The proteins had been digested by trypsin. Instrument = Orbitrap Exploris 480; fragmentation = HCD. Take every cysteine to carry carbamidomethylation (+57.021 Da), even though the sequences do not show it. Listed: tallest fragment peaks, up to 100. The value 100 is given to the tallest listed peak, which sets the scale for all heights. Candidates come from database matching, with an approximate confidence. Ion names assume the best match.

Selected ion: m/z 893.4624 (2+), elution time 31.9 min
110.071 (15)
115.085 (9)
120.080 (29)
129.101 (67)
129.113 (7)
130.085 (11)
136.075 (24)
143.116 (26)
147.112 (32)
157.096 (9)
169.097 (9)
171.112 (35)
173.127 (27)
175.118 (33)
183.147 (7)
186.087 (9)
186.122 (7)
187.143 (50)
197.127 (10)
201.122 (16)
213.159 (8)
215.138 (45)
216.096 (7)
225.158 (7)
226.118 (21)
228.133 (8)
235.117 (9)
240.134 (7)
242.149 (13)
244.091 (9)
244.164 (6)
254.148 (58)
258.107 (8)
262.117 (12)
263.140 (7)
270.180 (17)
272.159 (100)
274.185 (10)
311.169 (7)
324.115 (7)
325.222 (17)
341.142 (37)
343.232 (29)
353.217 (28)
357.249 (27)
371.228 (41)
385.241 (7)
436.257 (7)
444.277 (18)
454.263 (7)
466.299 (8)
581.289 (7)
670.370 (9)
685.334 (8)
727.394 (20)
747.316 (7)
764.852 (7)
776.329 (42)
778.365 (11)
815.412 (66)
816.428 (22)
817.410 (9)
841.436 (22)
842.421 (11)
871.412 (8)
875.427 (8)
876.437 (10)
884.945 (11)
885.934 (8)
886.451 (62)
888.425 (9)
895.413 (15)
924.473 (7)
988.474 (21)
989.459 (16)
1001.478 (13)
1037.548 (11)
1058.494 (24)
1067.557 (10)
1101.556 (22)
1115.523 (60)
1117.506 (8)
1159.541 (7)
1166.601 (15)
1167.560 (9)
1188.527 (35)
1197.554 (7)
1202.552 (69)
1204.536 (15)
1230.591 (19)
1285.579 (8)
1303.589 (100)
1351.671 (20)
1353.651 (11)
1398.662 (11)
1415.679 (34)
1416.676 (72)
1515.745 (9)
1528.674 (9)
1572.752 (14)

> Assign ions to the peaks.
129.101 -> y1-H2O, 130.085 -> y1-NH3, 143.116 -> a2, 147.112 -> y1, 171.112 -> b2, 244.164 -> a3, 254.148 -> b3-H2O, 272.159 -> b3, 343.232 -> a4, 353.217 -> b4-H2O, 357.249 -> y3, 371.228 -> b4, 444.277 -> y4, 670.370 -> y6, 727.394 -> y7, 841.436 -> y8, 884.945 -> p-NH3++, 924.473 -> y9-CH4SO, 988.474 -> y9, 1101.556 -> y10, 1166.601 -> y11-CH4SO, 1230.591 -> y11, 1351.671 -> y13-CH4SO, 1398.662 -> y13-NH3, 1415.679 -> y13

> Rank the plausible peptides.
1. GLTVGQEIM(ox)NGPESPIK	fairly high

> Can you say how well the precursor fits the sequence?
The error is +6.9 ppm, given a calculated m/z of 893.4562.

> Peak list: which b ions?
b2, b3 and b4.

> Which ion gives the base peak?
The ion b3 accounts for m/z 272.159: the first 3 residues (GLT), charge 1+.

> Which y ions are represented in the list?
y1, y3, y4, y6, y7, y8, y9, y10, y11 and y13.